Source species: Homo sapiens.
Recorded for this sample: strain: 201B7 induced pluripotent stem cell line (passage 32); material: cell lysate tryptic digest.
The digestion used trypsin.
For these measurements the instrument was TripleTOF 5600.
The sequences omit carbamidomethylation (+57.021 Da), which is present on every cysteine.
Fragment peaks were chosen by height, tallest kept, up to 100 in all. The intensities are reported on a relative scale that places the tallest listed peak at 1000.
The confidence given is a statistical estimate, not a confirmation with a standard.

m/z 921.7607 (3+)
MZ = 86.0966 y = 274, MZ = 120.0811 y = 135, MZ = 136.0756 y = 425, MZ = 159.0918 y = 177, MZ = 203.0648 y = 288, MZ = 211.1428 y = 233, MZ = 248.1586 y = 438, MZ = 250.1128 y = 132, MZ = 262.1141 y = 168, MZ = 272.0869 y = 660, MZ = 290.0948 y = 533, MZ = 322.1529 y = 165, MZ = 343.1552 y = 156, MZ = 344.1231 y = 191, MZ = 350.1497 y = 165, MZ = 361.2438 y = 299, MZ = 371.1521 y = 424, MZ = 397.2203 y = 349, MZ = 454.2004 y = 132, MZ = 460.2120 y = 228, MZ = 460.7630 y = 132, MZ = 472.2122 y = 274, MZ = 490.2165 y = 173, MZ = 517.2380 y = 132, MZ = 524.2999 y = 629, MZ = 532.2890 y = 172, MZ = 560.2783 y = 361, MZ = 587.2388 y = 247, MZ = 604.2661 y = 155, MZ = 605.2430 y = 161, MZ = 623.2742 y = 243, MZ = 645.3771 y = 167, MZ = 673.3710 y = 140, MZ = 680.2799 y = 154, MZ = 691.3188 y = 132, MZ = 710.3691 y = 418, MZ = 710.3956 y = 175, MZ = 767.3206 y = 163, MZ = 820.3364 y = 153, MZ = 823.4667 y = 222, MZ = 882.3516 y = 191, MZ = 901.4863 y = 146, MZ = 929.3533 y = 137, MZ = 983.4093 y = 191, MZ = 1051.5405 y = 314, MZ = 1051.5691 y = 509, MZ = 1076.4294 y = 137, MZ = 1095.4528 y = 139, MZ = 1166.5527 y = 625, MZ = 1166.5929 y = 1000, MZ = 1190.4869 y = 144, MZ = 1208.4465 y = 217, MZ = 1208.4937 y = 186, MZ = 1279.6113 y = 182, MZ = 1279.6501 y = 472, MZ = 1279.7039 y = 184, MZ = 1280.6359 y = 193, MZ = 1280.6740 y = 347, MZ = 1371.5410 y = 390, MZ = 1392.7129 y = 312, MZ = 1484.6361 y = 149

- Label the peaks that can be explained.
  248.16 -> y2 +TK, 361.24 -> y3 +L, 524.30 -> y4 +Y, 710.40 -> y5 +W, 823.47 -> y6 +L, 460.76 -> y7++ +P, 1051.57 -> y8 +M, 1166.59 -> y9 +D, 1279.65 -> y10 +L, 203.06 -> b2 +SD, 290.09 -> b3 +S, 490.22 -> b5 +VT, 605.24 -> b6 +D, 1208.49 -> b12, 1371.54 -> b13 +Y, 1484.64 -> b14 +L, 272.09 -> b3-H2O, 371.15 -> b4-H2O, 472.21 -> b5-H2O, 587.24 -> b6-H2O, 1076.43 -> b11-H2O, 1190.49 -> b12-H2O, 211.14 -> int PL, 322.15 -> int WY-CO, 344.12 -> int DMP, 350.15 -> int WY, 397.22 -> int PLW, 623.27 -> int PTFNY, 673.37 -> int PLWYL, 86.10 -> immonium L/I, 120.08 -> immonium F, 136.08 -> immonium Y, 159.09 -> immonium W

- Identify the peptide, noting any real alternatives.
  1. SDSVTDSGPTFNYLLDMPLWYLTK: 99%